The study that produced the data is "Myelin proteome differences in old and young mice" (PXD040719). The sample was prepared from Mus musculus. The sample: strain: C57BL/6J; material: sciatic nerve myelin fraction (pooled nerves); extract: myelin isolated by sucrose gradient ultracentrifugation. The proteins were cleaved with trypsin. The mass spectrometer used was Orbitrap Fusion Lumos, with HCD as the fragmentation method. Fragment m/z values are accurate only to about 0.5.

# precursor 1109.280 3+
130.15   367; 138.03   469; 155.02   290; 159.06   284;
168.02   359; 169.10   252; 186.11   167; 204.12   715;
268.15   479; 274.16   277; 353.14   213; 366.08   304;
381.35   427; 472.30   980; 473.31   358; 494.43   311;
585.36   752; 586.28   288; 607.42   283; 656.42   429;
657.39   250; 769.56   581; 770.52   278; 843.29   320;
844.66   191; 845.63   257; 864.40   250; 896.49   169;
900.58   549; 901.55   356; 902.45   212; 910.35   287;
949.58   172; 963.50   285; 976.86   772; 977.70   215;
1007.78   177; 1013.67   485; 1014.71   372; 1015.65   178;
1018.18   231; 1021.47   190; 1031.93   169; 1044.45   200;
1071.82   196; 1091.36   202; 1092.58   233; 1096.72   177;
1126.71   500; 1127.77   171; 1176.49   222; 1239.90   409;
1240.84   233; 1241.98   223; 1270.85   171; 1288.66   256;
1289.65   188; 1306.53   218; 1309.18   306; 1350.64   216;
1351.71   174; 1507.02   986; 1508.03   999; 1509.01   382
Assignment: TSTMDAQEVETIWTILPAVILIMIALPSLR (confidence 90%)
Formula: C151H253N35O44S2; Theoretical neutral mass: 3324.8077 Da; Bonds covered: 14 of 29; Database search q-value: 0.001; Organism: Mus musculus; Residues the ladder does not order: T1-A6, Q7-E8, T11-I12, W13-L16, P17-V19, P27-R30
Ions assigned: 159.06 -> W immonium | 472.30 -> y4 | 473.31 -> y4 isotope | 585.36 -> y5 | 586.28 -> y5 isotope | 607.42 -> b6 | 656.42 -> y6 | 769.56 -> y7 | 770.52 -> y7 isotope | 864.40 -> b8 | 900.58 -> y8 | 901.55 -> y8 isotope | 910.35 -> b16++ | 963.50 -> b9 | 1013.67 -> y9 | 1014.71 -> y9 isotope | 1044.45 -> b19++ | 1092.58 -> b10 | 1126.71 -> y10 | 1127.77 -> y10 isotope | 1176.49 -> b11-NH3 | 1239.90 -> y11 | 1240.84 -> y11 isotope | 1288.66 -> b12-H2O | 1289.65 -> b12-H2O isotope | 1306.53 -> b12 | 1507.02 -> y14 | 1508.03 -> y14 isotope